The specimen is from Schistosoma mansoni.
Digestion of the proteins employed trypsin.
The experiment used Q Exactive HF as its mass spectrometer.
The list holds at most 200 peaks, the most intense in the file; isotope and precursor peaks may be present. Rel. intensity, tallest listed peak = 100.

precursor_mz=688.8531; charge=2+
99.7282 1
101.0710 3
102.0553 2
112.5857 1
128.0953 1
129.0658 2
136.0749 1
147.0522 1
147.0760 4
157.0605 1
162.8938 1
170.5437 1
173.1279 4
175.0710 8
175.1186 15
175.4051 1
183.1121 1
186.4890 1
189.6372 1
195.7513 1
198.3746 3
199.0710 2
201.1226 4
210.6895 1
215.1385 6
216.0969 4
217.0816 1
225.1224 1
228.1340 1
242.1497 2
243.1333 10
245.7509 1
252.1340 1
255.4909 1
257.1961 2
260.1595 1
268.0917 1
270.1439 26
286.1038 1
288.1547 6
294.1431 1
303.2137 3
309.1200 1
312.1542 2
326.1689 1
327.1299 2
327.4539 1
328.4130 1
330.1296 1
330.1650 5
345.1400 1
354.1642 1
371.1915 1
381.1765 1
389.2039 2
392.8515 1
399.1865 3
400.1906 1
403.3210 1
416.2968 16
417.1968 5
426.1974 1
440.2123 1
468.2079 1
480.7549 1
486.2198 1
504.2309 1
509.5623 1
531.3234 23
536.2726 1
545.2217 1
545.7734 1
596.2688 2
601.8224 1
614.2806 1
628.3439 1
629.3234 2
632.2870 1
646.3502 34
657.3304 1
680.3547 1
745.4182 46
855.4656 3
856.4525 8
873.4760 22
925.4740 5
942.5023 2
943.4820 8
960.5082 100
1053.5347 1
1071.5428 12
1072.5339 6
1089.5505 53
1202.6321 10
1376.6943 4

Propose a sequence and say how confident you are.
SSLESQVDDLKR, 99%

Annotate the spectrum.
960.5082 [y8+], 1089.5505 [y9+], 745.4182 [y6+], 646.3502 [y5+], 270.1439 [b3-H2O+], 531.3234 [y4+], 873.4760 [y7+], 416.2968 [y3+], 175.1186 [y1+], 1071.5428 [y9-H2O+], 1202.6321 [y10+], 243.1333 [internal LE], 856.4525 [y7-NH3+], 943.4820 [y8-NH3+], 175.0710 [b2+], 288.1547 [b3+], 215.1385 [internal LE-CO], 330.1650 [internal SLE], 417.1968 [b4+], 173.1279 [internal SL-CO], 147.0760 [a2+], 1376.6943 [precursor+], 216.0969 [internal SQ], 201.1226 [internal SL], 399.1865 [b4-H2O+], 303.2137 [y2+], 855.4656 [y7-H2O+], 101.0710 [imm Q], 942.5023 [y8-H2O+], 327.1299 [internal ESQ-H2O], 102.0553 [imm E], 312.1542 [internal SLE-H2O], 199.0710 [internal ES-H2O], 389.2039 [a4+], 629.3234 [y5-NH3+], 614.2806 [b6-H2O+], 628.3439 [y5-H2O+], 157.0605 [b2-H2O+], 601.8224 [y10++], 632.2870 [b6+], 486.2198 [b5-H2O+], 260.1595 [a3+], 536.2726 [y9-H2O++], 183.1121 [internal SL-H2O], 480.7549 [y8++], 217.0816 [internal ES], 504.2309 [b5+], 345.1400 [internal ESQ], 225.1224 [internal LE-H2O], 228.1340 [internal QV], 330.1296 [internal VDD], 400.1906 [b4-H2O+ isotope]